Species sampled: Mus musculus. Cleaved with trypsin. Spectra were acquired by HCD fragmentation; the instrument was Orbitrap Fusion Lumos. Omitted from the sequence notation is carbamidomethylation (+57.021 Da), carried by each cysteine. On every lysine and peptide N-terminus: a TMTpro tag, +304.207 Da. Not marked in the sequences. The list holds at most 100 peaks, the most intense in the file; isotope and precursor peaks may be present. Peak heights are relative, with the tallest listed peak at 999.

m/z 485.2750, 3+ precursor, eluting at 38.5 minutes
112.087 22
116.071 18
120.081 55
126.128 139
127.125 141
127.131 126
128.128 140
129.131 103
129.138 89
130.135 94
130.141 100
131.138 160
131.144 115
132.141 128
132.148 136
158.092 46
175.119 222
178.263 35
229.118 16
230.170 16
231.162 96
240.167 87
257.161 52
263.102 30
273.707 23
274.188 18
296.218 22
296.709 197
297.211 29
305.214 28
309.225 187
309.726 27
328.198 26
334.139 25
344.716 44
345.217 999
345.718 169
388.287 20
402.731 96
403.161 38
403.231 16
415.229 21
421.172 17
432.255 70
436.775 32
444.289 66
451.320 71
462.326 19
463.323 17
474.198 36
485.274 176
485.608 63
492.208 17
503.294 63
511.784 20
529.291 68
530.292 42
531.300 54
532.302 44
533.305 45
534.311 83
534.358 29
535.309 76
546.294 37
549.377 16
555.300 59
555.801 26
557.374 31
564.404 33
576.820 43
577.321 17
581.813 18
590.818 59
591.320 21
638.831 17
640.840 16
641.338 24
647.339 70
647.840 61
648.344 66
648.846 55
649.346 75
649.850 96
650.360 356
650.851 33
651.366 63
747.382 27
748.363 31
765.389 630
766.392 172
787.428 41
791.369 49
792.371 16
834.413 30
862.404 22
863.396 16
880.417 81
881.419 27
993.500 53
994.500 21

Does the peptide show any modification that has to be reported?
Yes, this peptide carries deamidation on N3.

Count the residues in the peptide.
It contains 10 residues.

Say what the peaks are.
345.22 → b(3)^2
765.39 → y(7)
650.36 → y(6)
175.12 → y(1)
485.27 → parent^3
766.39 → y(7)+i
345.72 → b(3)^2+i
131.14 → tag reporter
127.13 → tag reporter
128.13 → tag reporter
126.13 → tag reporter
132.15 → tag reporter
132.14 → tag reporter
127.13 → tag reporter
131.14 → tag reporter
129.13 → tag reporter
130.14 → tag reporter
231.16 → b(1)^2
402.73 → b(4)^2
130.14 → tag reporter
129.14 → tag reporter
880.42 → y(8)
432.26 → y(4)
485.61 → parent^3+i
503.29 → y(5)
651.37 → y(6)+i
555.30 → b(7)^2
590.82 → b(8)^2
120.08 → imm. F
993.50 → y(9)
257.16 → y(2)-NH3
158.09 → y(1)-NH3
787.43 → b(4)-NH3
546.29 → b(7)-H2O^2
557.37 → b(2)-NH3
748.36 → y(7)-NH3
263.10 → DF internal
305.21 → whole tag
881.42 → y(8)+i
747.38 → y(7)-H2O
555.80 → b(7)^2+i
328.20 → y(3)-NH3
334.14 → DFA internal
862.40 → y(8)-H2O
112.09 → imm. R-NH3
591.32 → b(8)^2+i
415.23 → y(4)-NH3
994.50 → y(9)+i
511.78 → b(6)^2
274.19 → y(2)
581.81 → b(8)-H2O^2
421.17 → DFAS internal
403.23 → b(4)^2+i
229.12 → LN(+0.98) internal
863.40 → y(8)-NH3

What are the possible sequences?
RLN(+0.98)DFASAVR
Match probability: 0.99
Next best: none close

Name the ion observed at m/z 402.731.
It is b(4)^2 at m/z 402.731: the first 4 residues (RLND), charge 2+.

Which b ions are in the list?
b1, b3, b4, b6, b7 and b8.

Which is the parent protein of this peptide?
Cytochrome c oxidase subunit 5A, mitochondrial (Cox5a, P12787), residues 94 to 103.